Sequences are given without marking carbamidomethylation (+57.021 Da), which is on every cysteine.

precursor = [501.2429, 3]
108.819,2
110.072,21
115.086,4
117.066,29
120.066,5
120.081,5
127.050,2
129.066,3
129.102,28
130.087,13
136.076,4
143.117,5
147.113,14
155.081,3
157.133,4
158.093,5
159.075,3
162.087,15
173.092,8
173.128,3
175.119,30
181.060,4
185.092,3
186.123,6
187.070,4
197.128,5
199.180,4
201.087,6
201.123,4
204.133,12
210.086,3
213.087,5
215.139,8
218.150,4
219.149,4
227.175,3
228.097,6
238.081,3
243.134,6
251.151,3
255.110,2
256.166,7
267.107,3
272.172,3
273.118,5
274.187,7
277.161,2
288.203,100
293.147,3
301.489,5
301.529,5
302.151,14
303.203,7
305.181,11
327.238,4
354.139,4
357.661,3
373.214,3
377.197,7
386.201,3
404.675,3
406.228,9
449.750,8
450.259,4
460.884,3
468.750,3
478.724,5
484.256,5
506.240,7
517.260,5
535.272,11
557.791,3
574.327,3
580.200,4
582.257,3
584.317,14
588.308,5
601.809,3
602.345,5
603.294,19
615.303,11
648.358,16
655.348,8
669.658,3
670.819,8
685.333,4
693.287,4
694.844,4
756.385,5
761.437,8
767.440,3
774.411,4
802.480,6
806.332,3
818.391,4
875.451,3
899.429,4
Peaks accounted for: y1-NH3+ = 158.09 | y1+ = 175.12 | y5-H2O++ = 293.15 | y5++ = 302.15 | y3+ = 377.20 | y4+ = 506.24 | b5+ = 584.32 | y5+ = 603.29 | b6+ = 655.35 | b8+ = 899.43
Sequence: RQIADAEDPEAMR
Confidence: 99%
Modified residues: none; Formula: C60H100N20O23S; Calculated mass: 1500.6991 Da; Mass error: +5.2 ppm; Matched intensity: 15%; Protein's organism: Streptomyces peucetius; Observed mass: 1500.707 Da; Order not shown by the fragments: R1-D5, E7-D8, A11-M12

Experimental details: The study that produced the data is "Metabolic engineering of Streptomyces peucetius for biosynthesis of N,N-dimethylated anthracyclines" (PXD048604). The sample material stems from Streptomyces peucetius subsp. caesius. Peptides were generated by digestion with trypsin. Which instrument and fragmentation? Q Exactive HF and HCD.